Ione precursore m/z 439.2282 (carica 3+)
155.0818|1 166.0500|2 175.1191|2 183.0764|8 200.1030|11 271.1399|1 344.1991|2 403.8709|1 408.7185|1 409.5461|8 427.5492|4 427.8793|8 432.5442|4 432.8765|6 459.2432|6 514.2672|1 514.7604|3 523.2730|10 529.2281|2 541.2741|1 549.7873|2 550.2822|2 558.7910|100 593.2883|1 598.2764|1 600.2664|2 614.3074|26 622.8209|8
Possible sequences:
- AQAQTERENLR (99%)
Calculated mass: 1314.6640 Da
Precursor error: -1.0 ppm
Intensity explained: 81%
Bond coverage: 7 of 10
Precursor neutral mass: 1314.663 Da
Residues the ladder does not order: R7-L10
Ions assigned: y9^2 558.7910 | y10-NH3^2 614.3074 | b2 200.1030 | y8^2 523.2730 | b2-NH3 183.0764 | y10^2 622.8209 | y7^2 459.2432 | y8-NH3^2 514.7604 | y1 175.1191 | y9-NH3^2 550.2822 | y5^2 344.1991 | y9-H2O^2 549.7873 | b3 271.1399 | y4-NH3 514.2672 | y6^2 408.7185

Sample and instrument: Sample details: run type: standard. Fragmentation used: HCD. Sample: chemically synthesised peptides.